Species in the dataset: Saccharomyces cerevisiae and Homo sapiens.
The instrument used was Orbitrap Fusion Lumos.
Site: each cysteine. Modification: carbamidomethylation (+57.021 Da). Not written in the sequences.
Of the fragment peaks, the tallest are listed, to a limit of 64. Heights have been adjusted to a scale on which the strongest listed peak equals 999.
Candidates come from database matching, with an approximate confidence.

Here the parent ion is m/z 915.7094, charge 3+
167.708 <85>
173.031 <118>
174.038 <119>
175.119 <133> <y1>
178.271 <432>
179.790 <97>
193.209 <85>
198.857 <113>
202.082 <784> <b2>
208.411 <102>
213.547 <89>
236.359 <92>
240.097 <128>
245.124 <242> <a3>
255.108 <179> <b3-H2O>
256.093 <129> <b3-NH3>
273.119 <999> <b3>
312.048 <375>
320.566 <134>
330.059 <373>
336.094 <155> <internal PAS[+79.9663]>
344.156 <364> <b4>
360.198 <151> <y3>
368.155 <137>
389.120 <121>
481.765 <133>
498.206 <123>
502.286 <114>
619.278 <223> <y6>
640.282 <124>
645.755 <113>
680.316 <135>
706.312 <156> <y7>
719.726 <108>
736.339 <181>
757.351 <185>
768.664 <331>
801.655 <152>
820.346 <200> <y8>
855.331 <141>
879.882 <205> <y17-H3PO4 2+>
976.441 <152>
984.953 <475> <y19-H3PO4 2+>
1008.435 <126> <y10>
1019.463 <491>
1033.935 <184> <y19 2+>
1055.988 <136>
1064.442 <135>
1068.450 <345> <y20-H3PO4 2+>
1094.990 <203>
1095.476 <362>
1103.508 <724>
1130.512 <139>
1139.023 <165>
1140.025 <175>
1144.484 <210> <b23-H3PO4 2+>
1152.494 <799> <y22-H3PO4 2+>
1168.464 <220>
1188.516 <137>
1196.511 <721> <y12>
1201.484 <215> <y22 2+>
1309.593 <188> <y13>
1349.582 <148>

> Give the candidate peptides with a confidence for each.
NSAAPAS[+79.9663]PLS[+79.9663]NEHITSSTNSGSDANR
Probability correct: 0.99
Not ruled out: none

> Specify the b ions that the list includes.
b2, b3 and b4.

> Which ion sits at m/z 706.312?
What appears at m/z 706.312 is y7, namely the last 7 residues (SGSDANR), charge 1+.